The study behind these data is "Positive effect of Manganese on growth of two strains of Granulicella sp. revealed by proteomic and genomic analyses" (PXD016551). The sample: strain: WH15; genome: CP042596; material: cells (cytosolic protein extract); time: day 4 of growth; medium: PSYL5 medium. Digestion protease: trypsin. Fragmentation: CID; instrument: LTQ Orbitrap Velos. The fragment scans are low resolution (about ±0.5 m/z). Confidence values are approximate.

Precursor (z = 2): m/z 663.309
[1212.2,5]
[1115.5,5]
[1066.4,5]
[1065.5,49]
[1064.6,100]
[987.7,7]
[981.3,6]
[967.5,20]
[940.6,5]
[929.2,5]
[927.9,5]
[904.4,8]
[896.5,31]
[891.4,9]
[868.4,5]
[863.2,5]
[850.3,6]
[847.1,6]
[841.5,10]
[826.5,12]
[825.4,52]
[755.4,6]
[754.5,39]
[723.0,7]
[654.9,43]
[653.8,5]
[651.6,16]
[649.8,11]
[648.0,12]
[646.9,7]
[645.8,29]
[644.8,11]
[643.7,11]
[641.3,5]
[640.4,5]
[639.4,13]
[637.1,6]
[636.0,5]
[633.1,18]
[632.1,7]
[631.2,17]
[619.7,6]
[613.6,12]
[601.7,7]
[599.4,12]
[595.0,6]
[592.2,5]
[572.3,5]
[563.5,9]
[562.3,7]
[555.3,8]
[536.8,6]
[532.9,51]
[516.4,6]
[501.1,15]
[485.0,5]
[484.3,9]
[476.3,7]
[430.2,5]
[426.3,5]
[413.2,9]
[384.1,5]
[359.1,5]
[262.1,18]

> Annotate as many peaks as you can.
476.3 [y4], 639.4 [y5 +Y], 754.5 [y6 +D], 825.4 [y7 +A], 896.5 [y8 +A], 967.5 [y9 +A], 1064.6 [y10 +P], 532.9 [y10 2+], 262.1 [b2 +M(+15.99)N], 359.1 [b3 +P], 430.2 [b4 +A], 501.1 [b5 +A], 572.3 [b6 +A], 850.3 [b8 +DY], 413.2 [b4-NH3], 484.3 [b5-NH3], 555.3 [b6-NH3], 640.4 [y5 isotope], 755.4 [y6 isotope], 826.5 [y7 isotope], 1065.5 [y10 isotope]

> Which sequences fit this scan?
M(+15.99)NPAAADYSLTR (high)

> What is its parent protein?
Lon protease (lon, A0A4V1L5U8, Granulicella sibirica), residues 296 to 307.

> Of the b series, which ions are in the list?
b2, b3, b4, b5, b6 and b8.

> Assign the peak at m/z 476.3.
You are looking at y4 at m/z 476.3, which corresponds to the last 4 residues (SLTR), charge 1+.